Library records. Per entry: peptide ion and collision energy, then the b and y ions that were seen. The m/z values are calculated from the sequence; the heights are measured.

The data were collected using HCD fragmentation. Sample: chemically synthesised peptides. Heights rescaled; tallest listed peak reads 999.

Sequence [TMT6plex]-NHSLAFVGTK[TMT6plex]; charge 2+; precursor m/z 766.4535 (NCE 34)
mz: 344.213, rel_int: 679, ion: b1;
mz: 376.276, rel_int: 639, ion: y1;
mz: 477.323, rel_int: 230, ion: y2;
mz: 481.272, rel_int: 539, ion: b2;
mz: 534.345, rel_int: 999, ion: y3;
mz: 568.304, rel_int: 569, ion: b3;
mz: 633.413, rel_int: 420, ion: y4;
mz: 681.388, rel_int: 430, ion: b4;
mz: 752.425, rel_int: 559, ion: b5;
mz: 780.482, rel_int: 470, ion: y5;
mz: 851.519, rel_int: 589, ion: y6;
mz: 899.494, rel_int: 549, ion: b6;
mz: 964.603, rel_int: 370, ion: y7;
mz: 998.562, rel_int: 400, ion: b7;
mz: 1051.635, rel_int: 490, ion: y8;
mz: 1188.694, rel_int: 240, ion: y9

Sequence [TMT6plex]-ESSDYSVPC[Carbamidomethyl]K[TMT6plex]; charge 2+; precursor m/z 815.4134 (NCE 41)
mz: 359.213, rel_int: 200, ion: b1;
mz: 376.276, rel_int: 220, ion: y1;
mz: 446.245, rel_int: 80, ion: b2;
mz: 533.277, rel_int: 50, ion: b3;
mz: 536.306, rel_int: 80, ion: y2;
mz: 633.359, rel_int: 999, ion: y3;
mz: 648.304, rel_int: 539, ion: b4;
mz: 732.428, rel_int: 80, ion: y4;
mz: 811.367, rel_int: 200, ion: b5;
mz: 819.460, rel_int: 50, ion: y5;
mz: 898.399, rel_int: 490, ion: b6;
mz: 982.523, rel_int: 60, ion: y6;
mz: 997.468, rel_int: 170, ion: b7;
mz: 1184.582, rel_int: 10, ion: y8;
mz: 1271.614, rel_int: 10, ion: y9

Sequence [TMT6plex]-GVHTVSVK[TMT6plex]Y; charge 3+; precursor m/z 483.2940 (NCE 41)
mz: 182.081, rel_int: 20, ion: y1;
mz: 262.163, rel_int: 410, ion: b3++;
mz: 287.192, rel_int: 200, ion: b1;
mz: 312.687, rel_int: 220, ion: b4++;
mz: 386.260, rel_int: 999, ion: b2;
mz: 405.737, rel_int: 10, ion: b6++;
mz: 523.319, rel_int: 340, ion: b3;
mz: 539.339, rel_int: 380, ion: y2;
mz: 581.345, rel_int: 10, ion: y8++;
mz: 624.367, rel_int: 50, ion: b4;
mz: 638.407, rel_int: 120, ion: y3;
mz: 725.440, rel_int: 420, ion: y4;
mz: 824.508, rel_int: 90, ion: y5;
mz: 925.556, rel_int: 20, ion: y6

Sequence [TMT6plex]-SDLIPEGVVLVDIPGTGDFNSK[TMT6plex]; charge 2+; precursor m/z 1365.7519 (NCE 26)
mz: 317.202, rel_int: 20, ion: b1;
mz: 376.276, rel_int: 30, ion: y1;
mz: 432.229, rel_int: 130, ion: b2;
mz: 463.308, rel_int: 30, ion: y2;
mz: 545.313, rel_int: 140, ion: b3;
mz: 577.351, rel_int: 20, ion: y3;
mz: 658.397, rel_int: 999, ion: b4;
mz: 724.419, rel_int: 120, ion: y4;
mz: 755.450, rel_int: 10, ion: b5;
mz: 884.493, rel_int: 100, ion: b6;
mz: 896.468, rel_int: 40, ion: y6;
mz: 941.514, rel_int: 20, ion: b7;
mz: 1037.057, rel_int: 70, ion: y18++;
mz: 1040.583, rel_int: 100, ion: b8;
mz: 1054.537, rel_int: 30, ion: y8;
mz: 1139.651, rel_int: 110, ion: b9;
mz: 1151.589, rel_int: 470, ion: y9;
mz: 1252.735, rel_int: 90, ion: b10;
mz: 1264.673, rel_int: 230, ion: y10;
mz: 1351.803, rel_int: 140, ion: b11;
mz: 1379.700, rel_int: 150, ion: y11;
mz: 1466.830, rel_int: 150, ion: b12;
mz: 1478.769, rel_int: 40, ion: y12;
mz: 1579.914, rel_int: 130, ion: b13;
mz: 1591.853, rel_int: 40, ion: y13;
mz: 1690.921, rel_int: 20, ion: y14

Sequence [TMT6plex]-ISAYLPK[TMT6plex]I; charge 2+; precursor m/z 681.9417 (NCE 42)
mz: 343.254, rel_int: 310, ion: b1;
mz: 430.286, rel_int: 320, ion: b2;
mz: 489.360, rel_int: 70, ion: y2;
mz: 501.323, rel_int: 430, ion: b3;
mz: 586.413, rel_int: 999, ion: y3;
mz: 616.394, rel_int: 40, ion: b7++;
mz: 664.387, rel_int: 609, ion: b4;
mz: 699.497, rel_int: 140, ion: y4;
mz: 777.471, rel_int: 260, ion: b5;
mz: 862.560, rel_int: 40, ion: y5;
mz: 933.597, rel_int: 20, ion: y6;
mz: 1020.629, rel_int: 60, ion: y7

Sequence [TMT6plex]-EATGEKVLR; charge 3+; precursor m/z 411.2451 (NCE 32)
mz: 175.119, rel_int: 999, ion: y1;
mz: 258.187, rel_int: 100, ion: y4++;
mz: 288.203, rel_int: 529, ion: y2;
mz: 359.213, rel_int: 310, ion: b1;
mz: 387.271, rel_int: 989, ion: y3;
mz: 430.250, rel_int: 500, ion: b2;
mz: 472.766, rel_int: 120, ion: b7++;
mz: 515.366, rel_int: 549, ion: y4;
mz: 531.298, rel_int: 250, ion: b3;
mz: 588.319, rel_int: 599, ion: b4;
mz: 644.409, rel_int: 120, ion: y5;
mz: 701.430, rel_int: 280, ion: y6;
mz: 717.362, rel_int: 519, ion: b5

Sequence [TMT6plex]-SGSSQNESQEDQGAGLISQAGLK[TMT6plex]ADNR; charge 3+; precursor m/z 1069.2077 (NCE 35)
mz: 175.119, rel_int: 106, ion: y1;
mz: 289.162, rel_int: 999, ion: y2;
mz: 317.202, rel_int: 85, ion: b1;
mz: 374.224, rel_int: 42, ion: b2;
mz: 404.189, rel_int: 64, ion: y3;
mz: 416.746, rel_int: 42, ion: y5++;
mz: 461.256, rel_int: 106, ion: b3;
mz: 475.226, rel_int: 85, ion: y4;
mz: 501.798, rel_int: 64, ion: y7++;
mz: 537.317, rel_int: 64, ion: y8++;
mz: 548.288, rel_int: 106, ion: b4;
mz: 601.346, rel_int: 21, ion: y9++;
mz: 644.862, rel_int: 128, ion: y10++;
mz: 676.346, rel_int: 213, ion: b5;
mz: 701.404, rel_int: 64, ion: y11++;
mz: 757.946, rel_int: 42, ion: y12++;
mz: 786.457, rel_int: 106, ion: y13++;
mz: 790.389, rel_int: 170, ion: b6;
mz: 821.976, rel_int: 42, ion: y14++;
mz: 832.484, rel_int: 64, ion: y5;
mz: 850.486, rel_int: 85, ion: y15++;
mz: 914.516, rel_int: 234, ion: y16++;
mz: 919.432, rel_int: 319, ion: b7;
mz: 945.568, rel_int: 21, ion: y6;
mz: 972.029, rel_int: 64, ion: y17++;
mz: 1002.589, rel_int: 149, ion: y7;
mz: 1006.464, rel_int: 170, ion: b8;
mz: 1036.550, rel_int: 21, ion: y18++;
mz: 1073.626, rel_int: 128, ion: y8;
mz: 1134.522, rel_int: 149, ion: b9;
mz: 1144.096, rel_int: 42, ion: y20++;
mz: 1201.685, rel_int: 64, ion: y9;
mz: 1263.565, rel_int: 106, ion: b10;
mz: 1288.717, rel_int: 255, ion: y10;
mz: 1378.592, rel_int: 255, ion: b11;
mz: 1401.801, rel_int: 128, ion: y11;
mz: 1459.231, rel_int: 85, ion: b25++;
mz: 1506.651, rel_int: 42, ion: b12;
mz: 1514.885, rel_int: 21, ion: y12;
mz: 1516.252, rel_int: 42, ion: b26++;
mz: 1571.907, rel_int: 64, ion: y13;
mz: 1634.709, rel_int: 21, ion: b14;
mz: 1691.731, rel_int: 21, ion: b15;
mz: 1699.965, rel_int: 42, ion: y15